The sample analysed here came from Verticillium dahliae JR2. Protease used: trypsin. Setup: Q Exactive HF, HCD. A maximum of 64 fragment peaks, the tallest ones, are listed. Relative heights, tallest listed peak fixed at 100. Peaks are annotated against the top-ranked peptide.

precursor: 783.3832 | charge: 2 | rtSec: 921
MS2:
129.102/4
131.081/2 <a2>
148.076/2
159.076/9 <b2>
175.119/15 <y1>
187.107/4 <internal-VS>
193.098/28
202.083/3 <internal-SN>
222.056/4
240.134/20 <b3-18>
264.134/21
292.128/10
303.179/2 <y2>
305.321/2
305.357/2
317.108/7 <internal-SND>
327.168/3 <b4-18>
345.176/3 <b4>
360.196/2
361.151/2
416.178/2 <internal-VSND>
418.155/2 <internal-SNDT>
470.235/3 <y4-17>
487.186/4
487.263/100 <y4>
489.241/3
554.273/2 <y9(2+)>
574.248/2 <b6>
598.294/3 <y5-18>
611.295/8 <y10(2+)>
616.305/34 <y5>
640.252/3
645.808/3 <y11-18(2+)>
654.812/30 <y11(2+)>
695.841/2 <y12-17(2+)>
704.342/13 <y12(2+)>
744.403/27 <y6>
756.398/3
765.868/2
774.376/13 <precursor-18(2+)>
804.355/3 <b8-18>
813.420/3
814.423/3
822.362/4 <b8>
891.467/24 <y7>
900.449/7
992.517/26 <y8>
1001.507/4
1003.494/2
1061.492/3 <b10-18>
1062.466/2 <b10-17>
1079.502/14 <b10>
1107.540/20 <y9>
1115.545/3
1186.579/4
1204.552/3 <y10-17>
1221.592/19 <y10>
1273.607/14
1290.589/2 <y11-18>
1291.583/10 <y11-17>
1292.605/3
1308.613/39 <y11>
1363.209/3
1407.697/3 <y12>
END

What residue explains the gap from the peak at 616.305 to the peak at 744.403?
The step is 128.098; lysine (K) has residue mass 128.095 and matches it.

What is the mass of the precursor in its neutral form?
1564.752 Da, found by subtracting 1.00728 from the m/z and multiplying the difference by 2.

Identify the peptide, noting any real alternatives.
GTVSNDTFKEPSQR
P(correct): 0.99
Could also be: n/a

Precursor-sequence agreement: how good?
Theory gives m/z 783.3814; the error is then +2.4 ppm.

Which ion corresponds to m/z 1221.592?
The peak at m/z 1221.592 belongs to y10, i.e. the last 10 residues (NDTFKEPSQR), charge 1+.